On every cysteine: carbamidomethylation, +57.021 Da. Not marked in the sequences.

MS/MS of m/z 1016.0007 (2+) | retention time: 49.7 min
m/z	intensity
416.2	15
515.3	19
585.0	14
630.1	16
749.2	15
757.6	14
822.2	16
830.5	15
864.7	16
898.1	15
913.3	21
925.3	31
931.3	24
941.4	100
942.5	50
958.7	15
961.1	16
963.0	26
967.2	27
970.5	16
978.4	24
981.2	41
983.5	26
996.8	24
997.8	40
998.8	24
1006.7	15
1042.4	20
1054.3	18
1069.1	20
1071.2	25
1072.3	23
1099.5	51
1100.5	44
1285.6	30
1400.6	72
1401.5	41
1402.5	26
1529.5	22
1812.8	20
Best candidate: VSAENEN(+0.98)GEGTPSEIVVVAK isolated at M+1
Assignment confidence: probable, 90%
Modifications: deamidation on N7; Chemical formula: C85H140N22O35; Theoretical neutral mass: 2028.9851 Da; Bond coverage: 10 of 19; Measured neutral mass: 2029.987 Da (M+1 peak); Residues the ladder does not order: V1-E4, G8-E9, P12-I15, A19-K20
Marked peaks: y4 at 416.2, y5 at 515.3, y9 at 941.4, y10 at 1042.4, y11 at 1099.5, y13 at 1285.6, y14 at 1400.6, y15 at 1529.5, y16++ at 822.2, b6 at 630.1, b9 at 931.3, b18 at 1812.8, b9-H2O or y18-H2O++ at 913.3, y9 13C at 942.5, y11 13C at 1100.5, y14 13C at 1401.5

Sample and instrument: Protease for the digest: trypsin. Fragmentation was done with CID. Fragment masses are of low resolution, good to about 0.5 m/z.